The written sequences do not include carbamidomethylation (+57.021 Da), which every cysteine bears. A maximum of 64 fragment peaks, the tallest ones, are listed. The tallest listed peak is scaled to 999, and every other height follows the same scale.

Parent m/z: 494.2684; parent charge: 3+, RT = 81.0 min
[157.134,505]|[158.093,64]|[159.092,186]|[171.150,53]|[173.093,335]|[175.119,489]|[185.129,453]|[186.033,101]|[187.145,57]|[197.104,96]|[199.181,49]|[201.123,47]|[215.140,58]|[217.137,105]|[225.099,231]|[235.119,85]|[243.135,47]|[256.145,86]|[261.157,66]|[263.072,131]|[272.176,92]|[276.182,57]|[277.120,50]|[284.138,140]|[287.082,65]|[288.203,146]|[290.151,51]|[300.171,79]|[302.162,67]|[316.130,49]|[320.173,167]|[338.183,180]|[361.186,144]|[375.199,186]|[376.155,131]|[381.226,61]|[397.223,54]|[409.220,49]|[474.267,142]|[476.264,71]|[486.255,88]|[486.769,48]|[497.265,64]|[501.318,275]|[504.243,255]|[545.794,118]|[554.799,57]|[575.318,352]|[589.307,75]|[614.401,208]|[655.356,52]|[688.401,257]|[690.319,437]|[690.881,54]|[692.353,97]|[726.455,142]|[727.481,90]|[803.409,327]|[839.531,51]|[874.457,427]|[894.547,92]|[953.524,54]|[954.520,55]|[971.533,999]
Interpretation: TALSHPWLTLADR [99%]
Mods: none | Calculated monoisotopic mass: 1479.7834 Da | Residues the ladder does not order: T1-A2, L3-S4, P6-W7
Ions assigned:
971.53  y8
175.12  y1
575.32  y5
173.09  b2
688.40  y6
159.09  W immonium
338.18  internal LSH
320.17  internal LSH-H2O
361.19  y3
474.27  y4
545.79  y9-H2O++
589.31  b6-H2O
158.09  y1-NH3
554.80  y9++
954.52  y8-H2O 13C
397.22  internal PWL
953.52  y8-H2O
290.15  y2
409.22  internal ALSH

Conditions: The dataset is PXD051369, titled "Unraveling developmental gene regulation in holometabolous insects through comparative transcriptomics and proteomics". Organism(s): Bombyx mori. Experimental condition: material: whole animal; time: pupa, day 3 post-pupation; stage: pupa. Digestion: trypsin. Fragmentation: HCD; instrument: Orbitrap Exploris 480.